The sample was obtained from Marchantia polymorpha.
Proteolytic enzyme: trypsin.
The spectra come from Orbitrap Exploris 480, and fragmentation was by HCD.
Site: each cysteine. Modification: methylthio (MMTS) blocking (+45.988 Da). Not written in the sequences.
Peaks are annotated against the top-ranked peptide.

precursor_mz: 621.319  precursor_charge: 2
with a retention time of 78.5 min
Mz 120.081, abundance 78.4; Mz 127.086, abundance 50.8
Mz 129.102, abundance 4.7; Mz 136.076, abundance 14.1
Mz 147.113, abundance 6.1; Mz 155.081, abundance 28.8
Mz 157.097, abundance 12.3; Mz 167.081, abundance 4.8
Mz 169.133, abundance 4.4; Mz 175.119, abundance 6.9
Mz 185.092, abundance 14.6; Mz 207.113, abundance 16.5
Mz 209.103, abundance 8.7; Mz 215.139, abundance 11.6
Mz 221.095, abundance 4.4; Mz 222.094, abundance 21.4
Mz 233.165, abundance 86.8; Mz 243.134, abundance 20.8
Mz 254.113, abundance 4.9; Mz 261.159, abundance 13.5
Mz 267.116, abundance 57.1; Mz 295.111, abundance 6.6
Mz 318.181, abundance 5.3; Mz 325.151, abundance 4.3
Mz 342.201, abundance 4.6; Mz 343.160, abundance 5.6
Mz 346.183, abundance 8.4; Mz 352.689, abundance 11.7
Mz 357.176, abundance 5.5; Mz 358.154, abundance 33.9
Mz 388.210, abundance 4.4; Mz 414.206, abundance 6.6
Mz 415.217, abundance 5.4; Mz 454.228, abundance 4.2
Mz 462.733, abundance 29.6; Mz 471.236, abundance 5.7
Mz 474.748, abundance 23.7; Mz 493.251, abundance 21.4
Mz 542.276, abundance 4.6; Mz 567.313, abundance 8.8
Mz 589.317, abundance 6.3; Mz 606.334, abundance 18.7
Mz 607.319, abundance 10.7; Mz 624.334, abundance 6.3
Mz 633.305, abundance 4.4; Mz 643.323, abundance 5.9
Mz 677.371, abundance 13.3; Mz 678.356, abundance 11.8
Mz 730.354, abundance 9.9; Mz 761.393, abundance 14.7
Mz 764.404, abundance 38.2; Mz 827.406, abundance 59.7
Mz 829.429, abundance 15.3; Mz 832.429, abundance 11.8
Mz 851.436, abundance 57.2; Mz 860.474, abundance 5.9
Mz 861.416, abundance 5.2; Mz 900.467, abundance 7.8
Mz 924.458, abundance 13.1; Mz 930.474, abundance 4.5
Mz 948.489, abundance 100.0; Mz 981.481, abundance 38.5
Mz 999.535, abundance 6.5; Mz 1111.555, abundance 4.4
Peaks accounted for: 233.165 = a2, 120.081 = imm(F), 827.406 = y8, 981.481 = y10, 358.154 = y3, 462.733 = y9^2+, 261.159 = b2, 924.458 = y9, 607.319 = internal PSTAIH, 730.354 = y7, 567.313 = internal PPSTAI, 414.206 = y8^2+, 643.323 = y6, 471.236 = y4, 357.176 = internal PSTA, 318.181 = b3, 542.276 = y5, 221.095 = y2, 454.228 = internal PPSTA
Ranked matches:
1. FIGPPSTAIHAM (0.99)
Formula: C57H88N14O15S
Monoisotopic mass: 1240.6274 Da
Intensity explained: 37%
Cleavages seen: 9 of 11
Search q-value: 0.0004
From protein: Methylcrotonoyl-CoA carboxylase subunit alpha, mitochondrial (AXG93_3437s1140, A0A176W0T2)
Protein positions: 177-188
Neutral mass: 1240.623 Da
Stretches of unproven order: F1-I2, A11-M12